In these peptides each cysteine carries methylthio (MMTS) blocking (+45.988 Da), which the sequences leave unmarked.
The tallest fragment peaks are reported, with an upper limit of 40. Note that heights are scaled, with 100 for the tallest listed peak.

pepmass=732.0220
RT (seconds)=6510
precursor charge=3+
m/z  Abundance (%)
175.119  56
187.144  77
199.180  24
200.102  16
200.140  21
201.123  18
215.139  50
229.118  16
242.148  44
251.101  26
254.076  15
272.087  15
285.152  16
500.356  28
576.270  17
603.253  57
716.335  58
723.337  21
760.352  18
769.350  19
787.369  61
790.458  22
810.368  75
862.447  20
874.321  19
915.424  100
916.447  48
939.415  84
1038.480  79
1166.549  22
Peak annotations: 576.270 -> y5; 723.337 -> y6 +F; 810.368 -> y7 +S; 939.415 -> y8 +E; 1038.480 -> y9 +V; 1166.549 -> y10 +Q; 603.253 -> b5; 716.335 -> b6 +L; 787.369 -> b7 +A; 915.424 -> b8 +Q; 769.350 -> b7-H2O; 200.102 -> internal AQ; 201.123 -> internal VE-CO; 229.118 -> internal VE; 242.148 -> internal QL
Sequence: SHTNYLAQLQVESFNSNNK
Assignment confidence: 99%
Theoretical neutral mass: 2193.0451 Da
Intensity explained: 60%
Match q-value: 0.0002
Protein match: Magnesium transporter ALR1 (ALR1, Q08269)
Residues: 717-735
Neutral mass: 2193.044 Da

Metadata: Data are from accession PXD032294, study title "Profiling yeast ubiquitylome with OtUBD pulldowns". Source organism: Saccharomyces cerevisiae. Digestion: trypsin. Instrument used: Q Exactive.